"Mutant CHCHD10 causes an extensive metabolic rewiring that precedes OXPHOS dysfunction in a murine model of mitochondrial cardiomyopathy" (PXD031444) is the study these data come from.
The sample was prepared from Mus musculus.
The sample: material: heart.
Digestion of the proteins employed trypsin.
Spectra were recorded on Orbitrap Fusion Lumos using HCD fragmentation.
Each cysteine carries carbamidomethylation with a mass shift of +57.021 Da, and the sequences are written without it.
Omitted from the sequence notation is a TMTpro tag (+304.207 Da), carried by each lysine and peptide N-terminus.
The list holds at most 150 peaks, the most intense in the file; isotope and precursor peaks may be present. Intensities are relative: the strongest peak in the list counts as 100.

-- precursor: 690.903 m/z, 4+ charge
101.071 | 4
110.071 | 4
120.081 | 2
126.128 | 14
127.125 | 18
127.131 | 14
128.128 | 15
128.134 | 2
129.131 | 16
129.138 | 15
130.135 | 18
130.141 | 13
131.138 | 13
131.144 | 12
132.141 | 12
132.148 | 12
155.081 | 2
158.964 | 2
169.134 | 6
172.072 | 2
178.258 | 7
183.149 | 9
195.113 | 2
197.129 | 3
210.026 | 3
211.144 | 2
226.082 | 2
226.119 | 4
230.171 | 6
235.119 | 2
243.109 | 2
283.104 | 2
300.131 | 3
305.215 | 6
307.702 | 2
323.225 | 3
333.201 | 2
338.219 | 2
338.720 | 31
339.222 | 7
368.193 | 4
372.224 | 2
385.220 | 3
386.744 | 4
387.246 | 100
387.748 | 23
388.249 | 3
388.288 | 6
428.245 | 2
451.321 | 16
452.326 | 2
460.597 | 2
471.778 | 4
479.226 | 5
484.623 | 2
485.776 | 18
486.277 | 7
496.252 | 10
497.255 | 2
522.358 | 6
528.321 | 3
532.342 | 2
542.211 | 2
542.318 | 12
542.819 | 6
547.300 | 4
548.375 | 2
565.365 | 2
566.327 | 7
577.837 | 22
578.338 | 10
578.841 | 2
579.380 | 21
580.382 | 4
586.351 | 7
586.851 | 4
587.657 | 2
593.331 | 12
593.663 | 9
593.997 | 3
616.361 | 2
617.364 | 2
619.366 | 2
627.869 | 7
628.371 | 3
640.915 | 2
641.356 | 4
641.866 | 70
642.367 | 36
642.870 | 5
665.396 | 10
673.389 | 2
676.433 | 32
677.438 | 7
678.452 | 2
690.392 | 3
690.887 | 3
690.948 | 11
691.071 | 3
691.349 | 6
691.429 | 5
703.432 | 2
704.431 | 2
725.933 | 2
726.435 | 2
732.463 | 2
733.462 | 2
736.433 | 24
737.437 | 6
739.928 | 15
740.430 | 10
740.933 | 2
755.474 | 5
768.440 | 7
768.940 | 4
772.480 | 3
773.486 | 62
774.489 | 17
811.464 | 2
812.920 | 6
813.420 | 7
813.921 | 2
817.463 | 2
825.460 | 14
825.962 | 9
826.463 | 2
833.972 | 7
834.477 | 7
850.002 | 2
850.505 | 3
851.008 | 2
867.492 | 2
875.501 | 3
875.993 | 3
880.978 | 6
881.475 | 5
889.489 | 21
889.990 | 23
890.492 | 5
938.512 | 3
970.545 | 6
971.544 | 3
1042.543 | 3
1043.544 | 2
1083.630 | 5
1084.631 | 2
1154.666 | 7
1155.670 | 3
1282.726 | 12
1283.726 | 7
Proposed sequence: NFVAPHLAQPVGNQPLPPGAK
How sure: 99%
Molecular formula: C115[13C]14H204N30[15N]4O32 | Bond coverage: 16 of 20 | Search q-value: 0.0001 | Protein: FAST kinase domain-containing protein 4 (Tbrg4, Q91YM4) | Organism: Mus musculus | Neutral mass: 2759.583 Da | Order taken from the database: N1-F2, P5-H6, P10-V11, P15-L16
Peak identities: imm(Q) (101.071), imm(H) (110.071), imm(F) (120.081), tag reporter (126.128), tag reporter (127.125), tag reporter (127.131), tag reporter (128.128), tag reporter (128.134), tag reporter (129.131), tag reporter (129.138), tag reporter (130.135), tag reporter (130.141), tag reporter (131.138), tag reporter (131.144), tag reporter (132.141), tag reporter (132.148), PG internal (155.081), PV-28 internal (169.134), GN internal (172.072), PL-28 internal (183.149), PP internal (195.113), PV internal (197.129), PL internal (211.144), QP internal (226.119), PH internal (235.119), NQ internal (243.109), GNQ internal (300.131), cleaved tag (305.215), y4^2 (338.720), y4^2 isotope (339.222), PVGN internal (368.193), y5^2 (387.246), y5^2 isotope (387.748), y5^2 2nd isotope (388.249), y1 (451.321), y1 isotope (452.326), b6^2 (485.776), b6^2 isotope (486.277), PVGNQ internal (496.252), PVGNQ internal isotope (497.255), y2 (522.358), b7^2 (542.318), b7^2 isotope (542.819), PHLAQ internal (547.300), b2 (566.327), b8^2 (577.837), b8^2 isotope (578.338), b8^2 2nd isotope (578.841), y3 (579.380), y3 isotope (580.382), b9^2 (641.866), b9^2 isotope (642.367), b9^2 2nd isotope (642.870), b3 (665.396), y4 (676.433), y4 isotope (677.438), b4 (736.433), b4 isotope (737.437), b11^2 (739.928), b11^2 isotope (740.430), b11^2 2nd isotope (740.933), b12^2 (768.440), b12^2 isotope (768.940), y5 (773.486), y5 isotope (774.489), b13^2 (825.460), b13^2 isotope (825.962), b13^2 2nd isotope (826.463), b14-17^2 (880.978), b14-17^2 isotope (881.475), b14^2 (889.489), b14^2 isotope (889.990), b14^2 2nd isotope (890.492), b6 (970.545), b6 isotope (971.544), b7 (1083.630), b7 isotope (1084.631), b8 (1154.666), b8 isotope (1155.670), b9 (1282.726), b9 isotope (1283.726)